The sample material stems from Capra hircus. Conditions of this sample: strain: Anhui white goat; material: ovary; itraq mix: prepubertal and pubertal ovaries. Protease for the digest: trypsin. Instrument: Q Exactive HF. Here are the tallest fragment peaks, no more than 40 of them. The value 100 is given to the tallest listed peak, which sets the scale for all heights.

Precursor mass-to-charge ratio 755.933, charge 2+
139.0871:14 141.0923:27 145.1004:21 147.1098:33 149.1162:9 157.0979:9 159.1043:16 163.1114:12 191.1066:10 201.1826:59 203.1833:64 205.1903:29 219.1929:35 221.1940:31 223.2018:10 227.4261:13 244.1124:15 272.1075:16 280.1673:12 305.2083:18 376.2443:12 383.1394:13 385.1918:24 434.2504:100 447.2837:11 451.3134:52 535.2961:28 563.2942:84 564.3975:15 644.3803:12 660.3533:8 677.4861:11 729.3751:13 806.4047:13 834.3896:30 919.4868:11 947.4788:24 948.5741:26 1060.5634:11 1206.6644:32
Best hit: [+304.2054]-EEPC[+71.0371]LLK[+304.2054]
How sure: strong
PTMs: an iTRAQ 8-plex tag on the N-terminus, propionamide on C4 and an iTRAQ 8-plex tag on K7; Elemental formula: C53[13C]14H115N15[15N]2O19S; Monoisotopic mass: 1509.8686 Da; Explained intensity: 41%; Bond coverage: 6 of 6; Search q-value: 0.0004; Neutral mass: 1509.851 Da; Residues the ladder does not order: none
Ion assignments:
139.0871 14 none
141.0923 27 none
145.1004 21 none
147.1098 33 none
149.1162 9 none
157.0979 9 none
159.1043 16 none
163.1114 12 none
191.1066 10 none
201.1826 59 none
203.1833 64 none
205.1903 29 none
219.1929 35 none
221.1940 31 none
223.2018 10 none
227.4261 13 none
244.1124 15 none
272.1075 16 none
280.1673 12 none
305.2083 18 tag ion
376.2443 12 none
383.1394 13 none
385.1918 24 none
434.2504 100 b1
447.2837 11 none
451.3134 52 y1
535.2961 28 a2
563.2942 84 b2
564.3975 15 y2
644.3803 12 none
660.3533 8 b3
677.4861 11 y3
729.3751 13 none
806.4047 13 none
834.3896 30 b4
919.4868 11 none
947.4788 24 b5
948.5741 26 y5
1060.5634 11 b6
1206.6644 32 none